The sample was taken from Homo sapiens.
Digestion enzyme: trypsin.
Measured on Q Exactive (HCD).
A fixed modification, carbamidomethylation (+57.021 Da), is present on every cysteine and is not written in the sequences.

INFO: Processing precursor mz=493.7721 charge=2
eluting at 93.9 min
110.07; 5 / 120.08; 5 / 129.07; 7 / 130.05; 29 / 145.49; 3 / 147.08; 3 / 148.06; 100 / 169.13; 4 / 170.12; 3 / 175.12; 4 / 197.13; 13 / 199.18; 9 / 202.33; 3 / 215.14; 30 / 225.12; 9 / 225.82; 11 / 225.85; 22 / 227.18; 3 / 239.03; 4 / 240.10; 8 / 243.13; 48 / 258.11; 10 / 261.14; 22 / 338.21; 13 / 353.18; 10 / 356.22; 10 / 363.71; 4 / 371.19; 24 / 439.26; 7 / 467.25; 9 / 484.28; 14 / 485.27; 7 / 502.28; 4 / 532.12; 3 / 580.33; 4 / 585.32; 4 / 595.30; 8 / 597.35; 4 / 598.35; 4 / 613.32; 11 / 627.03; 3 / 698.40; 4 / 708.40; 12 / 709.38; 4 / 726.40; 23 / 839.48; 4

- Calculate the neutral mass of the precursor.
  The value is 985.530 Da, the product of (m/z − 1.00728) and 2.

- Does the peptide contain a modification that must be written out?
  The answer is no.

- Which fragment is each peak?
  y1 at 148.06 | y2 at 261.14 | y4 at 502.28 | b2 at 243.13 | b3 at 356.22 | b5 at 613.32 | b6 at 726.40 | b7 at 839.48 | y1-H2O at 130.05 | y4-H2O at 484.28 | b2-H2O at 225.12 | b3-H2O at 338.21 | b4-H2O at 467.25 | b5-H2O at 595.30 | b6-H2O at 708.40 | b6-NH3 at 709.38 | a2 at 215.14 | a6 at 698.40 | int(IL-CO) at 199.18 | int(IL) at 227.18 | int(EQ-H2O) at 240.10 | int(EQ) at 258.11 | int(LEQ-H2O) at 353.18 | int(LEQ) at 371.19

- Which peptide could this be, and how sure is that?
  EILEQLLE
Estimated probability: 99%